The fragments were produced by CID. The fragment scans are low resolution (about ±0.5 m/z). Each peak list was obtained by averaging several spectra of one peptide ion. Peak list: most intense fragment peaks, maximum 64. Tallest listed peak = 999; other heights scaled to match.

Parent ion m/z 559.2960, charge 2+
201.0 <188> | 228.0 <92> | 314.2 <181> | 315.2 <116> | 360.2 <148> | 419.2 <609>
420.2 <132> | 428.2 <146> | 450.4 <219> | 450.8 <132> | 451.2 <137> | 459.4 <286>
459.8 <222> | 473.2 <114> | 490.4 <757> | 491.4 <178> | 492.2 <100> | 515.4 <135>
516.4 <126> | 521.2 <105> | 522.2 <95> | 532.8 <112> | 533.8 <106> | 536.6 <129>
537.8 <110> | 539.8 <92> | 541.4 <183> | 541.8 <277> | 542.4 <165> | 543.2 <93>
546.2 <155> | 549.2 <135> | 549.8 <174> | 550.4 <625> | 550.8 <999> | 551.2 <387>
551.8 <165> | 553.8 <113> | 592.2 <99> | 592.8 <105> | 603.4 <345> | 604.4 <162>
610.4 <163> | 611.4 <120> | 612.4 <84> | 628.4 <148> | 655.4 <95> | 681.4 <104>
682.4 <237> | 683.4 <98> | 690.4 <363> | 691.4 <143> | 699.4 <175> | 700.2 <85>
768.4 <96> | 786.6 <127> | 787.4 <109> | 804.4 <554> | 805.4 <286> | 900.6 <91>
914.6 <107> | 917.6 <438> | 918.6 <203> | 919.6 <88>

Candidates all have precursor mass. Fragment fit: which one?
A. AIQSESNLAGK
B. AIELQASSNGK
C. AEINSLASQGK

C
Matches (b and y ions) = 2 for A, 5 for B and 15 for C.

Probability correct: 0.99
Ions assigned: 201.0: b2, 314.2: b3, 419.2: y4, 420.2: y4 13C, 428.2: b4, 459.4: y9++, 490.4: y5, 491.4: y5 13C, 550.4: p-H2O++, 603.4: y6, 604.4: y6 13C, 610.4: b6-H2O, 628.4: b6, 681.4: b7-H2O, 682.4: b7-NH3, 683.4: b7-NH3 13C, 690.4: y7, 691.4: y7 13C, 699.4: b7, 768.4: b8-H2O, 804.4: y8, 805.4: y8 13C, 917.6: y9, 918.6: y9 13C